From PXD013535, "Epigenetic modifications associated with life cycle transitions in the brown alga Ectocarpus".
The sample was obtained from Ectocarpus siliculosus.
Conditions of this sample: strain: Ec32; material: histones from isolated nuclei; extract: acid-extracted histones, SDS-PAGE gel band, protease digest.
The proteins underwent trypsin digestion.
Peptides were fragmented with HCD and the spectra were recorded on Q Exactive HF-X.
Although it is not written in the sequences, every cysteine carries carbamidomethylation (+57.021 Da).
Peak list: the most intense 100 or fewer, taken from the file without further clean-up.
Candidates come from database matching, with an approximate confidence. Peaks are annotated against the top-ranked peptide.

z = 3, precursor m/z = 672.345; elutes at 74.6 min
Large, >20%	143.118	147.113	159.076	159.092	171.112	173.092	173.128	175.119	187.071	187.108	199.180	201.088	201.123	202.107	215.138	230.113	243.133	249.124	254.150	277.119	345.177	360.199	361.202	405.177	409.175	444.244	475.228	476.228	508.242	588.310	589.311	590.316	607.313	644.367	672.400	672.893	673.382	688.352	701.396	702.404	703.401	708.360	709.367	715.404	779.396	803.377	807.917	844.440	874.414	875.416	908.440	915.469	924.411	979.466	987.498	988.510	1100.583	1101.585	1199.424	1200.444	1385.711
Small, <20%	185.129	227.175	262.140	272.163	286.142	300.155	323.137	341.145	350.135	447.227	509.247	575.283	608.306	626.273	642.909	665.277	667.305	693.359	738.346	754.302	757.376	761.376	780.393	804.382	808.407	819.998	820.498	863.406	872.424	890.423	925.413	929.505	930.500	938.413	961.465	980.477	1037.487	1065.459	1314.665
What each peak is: 175.119 y1 +R | 688.352 y5 | 803.377 y6 +D | 874.414 y7 +A | 987.498 y8 +L | 1100.583 y9 +L | 1314.665 y11 +DV | 1385.711 y12 +A | 693.359 y12 2+ | 807.917 y14 2+ +TQ | 872.424 y15 2+ +E | 159.076 b2 +AS | 272.163 b3 +I | 254.150 b3-H2O | 804.382 y6 13C | 875.416 y7 13C | 1101.585 y9 13C
Candidate sequences:
#1 ASIETQADVLLADVNHYR, 99%
Theoretical neutral mass: 2014.0120 Da | Backbone bonds with an ion: 11 of 17 | Protein: Light-independent protochlorophyllide reductase subunit B (chlB, D1J784) | Organism: Ectocarpus siliculosus | Neutral mass: 2014.013 Da | Order not shown by the fragments: A1-S2, T5-Q6, D8-V9, V14-Y17
Likely co-fragmented peptide: AVFEQYGEIAEATVVM(+15.99)DK (3+), giving 147.113 y1 | 171.112 b2 | 262.140 y2 | 409.175 y3 | 508.242 y4 | 575.283 b5 | 607.313 y5 | 708.360 y6 | 738.346 b6 | 779.396 y7 | 908.440 y8 | 924.411 b8 | 1037.487 b9